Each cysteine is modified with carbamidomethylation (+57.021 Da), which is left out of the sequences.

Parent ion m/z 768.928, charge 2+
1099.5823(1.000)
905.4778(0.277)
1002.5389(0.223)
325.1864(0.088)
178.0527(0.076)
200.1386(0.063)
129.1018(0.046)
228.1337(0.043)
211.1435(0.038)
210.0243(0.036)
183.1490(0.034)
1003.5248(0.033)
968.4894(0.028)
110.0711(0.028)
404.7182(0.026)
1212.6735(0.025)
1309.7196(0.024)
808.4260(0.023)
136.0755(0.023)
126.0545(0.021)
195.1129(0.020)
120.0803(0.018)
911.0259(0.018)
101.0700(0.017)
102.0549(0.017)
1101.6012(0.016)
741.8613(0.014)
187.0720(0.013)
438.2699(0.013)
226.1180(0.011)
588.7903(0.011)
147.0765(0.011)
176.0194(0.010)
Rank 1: NLPLPPPPPPRGGDL
Confidence: 0.90
Modified residues: none
Formula: C71H113N19O19
Monoisotopic mass: 1535.8460 Da
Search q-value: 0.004
Protein's organism: Homo sapiens
Neutral mass: 1535.841 Da
Residues the ladder does not order: N1-L2, P8-L15
Annotation: 183.1490 -> int. LP-CO | 195.1129 -> int. PP | 200.1386 -> a2 | 211.1435 -> int. LP | 228.1337 -> b2 | 325.1864 -> b3 | 404.7182 -> y8(2+) | 438.2699 -> b4 | 808.4260 -> y8 | 905.4778 -> y9 | 1002.5389 -> y10 | 1099.5823 -> y11 | 1212.6735 -> y12 | 1309.7196 -> y13

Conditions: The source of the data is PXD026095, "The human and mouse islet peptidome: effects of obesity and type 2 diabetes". The study's record names Homo sapiens and Mus musculus. No protease was used to prepare these peptides. Mass spectrometer: Q Exactive.